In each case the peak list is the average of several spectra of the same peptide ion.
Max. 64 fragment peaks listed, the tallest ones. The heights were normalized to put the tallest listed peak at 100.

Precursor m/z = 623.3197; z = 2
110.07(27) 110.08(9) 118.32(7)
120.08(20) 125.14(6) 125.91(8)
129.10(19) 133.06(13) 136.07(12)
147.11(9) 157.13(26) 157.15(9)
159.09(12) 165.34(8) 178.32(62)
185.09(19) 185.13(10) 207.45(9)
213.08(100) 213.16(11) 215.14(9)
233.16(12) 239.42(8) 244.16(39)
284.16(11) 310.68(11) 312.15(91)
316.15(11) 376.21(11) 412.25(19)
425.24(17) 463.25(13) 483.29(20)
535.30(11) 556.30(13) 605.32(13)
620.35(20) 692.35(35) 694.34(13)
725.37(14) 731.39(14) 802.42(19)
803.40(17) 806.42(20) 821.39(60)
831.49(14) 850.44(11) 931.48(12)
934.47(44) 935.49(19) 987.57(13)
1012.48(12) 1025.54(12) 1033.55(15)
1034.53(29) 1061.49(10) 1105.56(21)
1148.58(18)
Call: PDVIESAASATGK, probability 99%
Modifications: none; Chemical formula: C52H88N14O21; Calculated monoisotopic mass: 1244.6248 Da; Explained intensity: 45%; Bonds covered: 9 of 12; Protein: GMP synthase [glutamine-hydrolyzing] (guaA, P04079); Taxon: Escherichia coli
Peak identities: b2+ = 213.08, b3+ = 312.15, y9+ = 821.39, y10+ = 934.47, y8+ = 692.35, y1-H2O+ = 129.10, a2+ = 185.09, y10+ M+1 = 935.49, y12+ = 1148.58, b4+ = 425.24, y11+ = 1033.55, y7+ = 605.32, b7-H2O+ = 694.34, y5+ = 463.25, VI internal = 213.16, a3+ = 284.16, y4+ = 376.21, y1+ = 147.11

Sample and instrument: Taxon: Escherichia coli. How were the ions fragmented? By HCD.